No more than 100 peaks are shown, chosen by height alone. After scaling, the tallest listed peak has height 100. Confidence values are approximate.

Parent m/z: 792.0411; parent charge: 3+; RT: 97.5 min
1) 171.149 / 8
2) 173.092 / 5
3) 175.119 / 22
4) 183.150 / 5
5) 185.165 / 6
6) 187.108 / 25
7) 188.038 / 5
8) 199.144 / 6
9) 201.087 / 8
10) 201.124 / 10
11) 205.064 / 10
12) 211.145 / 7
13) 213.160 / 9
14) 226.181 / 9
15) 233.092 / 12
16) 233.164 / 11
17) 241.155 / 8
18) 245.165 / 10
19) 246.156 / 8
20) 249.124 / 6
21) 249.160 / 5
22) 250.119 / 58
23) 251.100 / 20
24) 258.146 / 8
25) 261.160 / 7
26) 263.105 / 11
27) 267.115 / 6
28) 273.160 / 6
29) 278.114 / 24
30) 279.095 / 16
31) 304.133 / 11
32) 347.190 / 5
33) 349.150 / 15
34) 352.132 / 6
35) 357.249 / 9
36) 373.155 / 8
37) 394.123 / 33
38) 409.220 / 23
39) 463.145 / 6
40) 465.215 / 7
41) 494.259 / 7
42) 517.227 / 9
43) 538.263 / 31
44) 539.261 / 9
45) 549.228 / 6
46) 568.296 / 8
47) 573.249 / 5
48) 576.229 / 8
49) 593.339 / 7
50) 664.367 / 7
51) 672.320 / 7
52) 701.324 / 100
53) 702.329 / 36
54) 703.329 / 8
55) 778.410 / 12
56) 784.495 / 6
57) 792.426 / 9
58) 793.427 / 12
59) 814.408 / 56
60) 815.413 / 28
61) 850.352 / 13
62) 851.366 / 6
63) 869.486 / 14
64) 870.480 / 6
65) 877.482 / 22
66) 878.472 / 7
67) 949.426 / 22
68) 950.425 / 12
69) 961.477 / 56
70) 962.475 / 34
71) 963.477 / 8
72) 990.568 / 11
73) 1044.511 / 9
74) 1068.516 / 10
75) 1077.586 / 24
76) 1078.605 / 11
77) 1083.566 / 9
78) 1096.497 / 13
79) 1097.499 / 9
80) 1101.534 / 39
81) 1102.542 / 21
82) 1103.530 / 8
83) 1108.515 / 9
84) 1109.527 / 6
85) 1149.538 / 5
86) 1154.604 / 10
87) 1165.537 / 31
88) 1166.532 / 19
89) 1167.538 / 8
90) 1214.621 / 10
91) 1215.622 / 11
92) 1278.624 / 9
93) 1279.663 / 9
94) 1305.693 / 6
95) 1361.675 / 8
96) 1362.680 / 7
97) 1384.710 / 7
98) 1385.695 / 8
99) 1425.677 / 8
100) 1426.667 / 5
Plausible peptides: {"NYAEAK[+58.0055]DVFLGM[+15.9949]FLYEYAR": "more likely than not, 70%"}
Ion assignments: 173.092 -> int. AE-CO; 175.119 -> y1+; 201.087 -> int. AE; 205.064 -> int. GM[+15.9949]; 233.164 -> int. FL-CO; 246.156 -> y2+; 250.119 -> a2+; 258.146 -> int. AK[+58.0055]; 261.160 -> int. FL; 278.114 -> b2+; 349.150 -> b3+; 352.132 -> int. GM[+15.9949]F; 409.220 -> y3+; 465.215 -> int. FLGM[+15.9949]; 538.263 -> y4+; 549.228 -> b5+; 701.324 -> y5+; 702.329 -> y5+ M+1; 703.329 -> y5+ M+2; 814.408 -> y6+; 815.413 -> y6+ M+1; 850.352 -> b7+; 949.426 -> b8+; 950.425 -> b8+ M+1; 961.477 -> y7+; 962.475 -> y7+ M+1; 963.477 -> y7+ M+2; 1044.511 -> y8-CH4SO+; 1096.497 -> b9+; 1097.499 -> b9+ M+1; 1101.534 -> y9-CH4SO+; 1102.542 -> y9-CH4SO+ M+1; 1108.515 -> y8+; 1109.527 -> y8+ M+1; 1165.537 -> y9+; 1166.532 -> y9+ M+1; 1167.538 -> y9+ M+2; 1214.621 -> y10-CH4SO+; 1215.622 -> y10-CH4SO+ M+1; 1278.624 -> y10+; 1425.677 -> y11+

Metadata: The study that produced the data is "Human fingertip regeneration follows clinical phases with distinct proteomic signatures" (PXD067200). Organism(s): Homo sapiens. Experimental condition: material: wound fluid; clinical group: fingertip amputation wound; treatment: silicone finger cap. Enzyme used for proteolysis: trypsin. Instrument of acquisition: Q Exactive HF.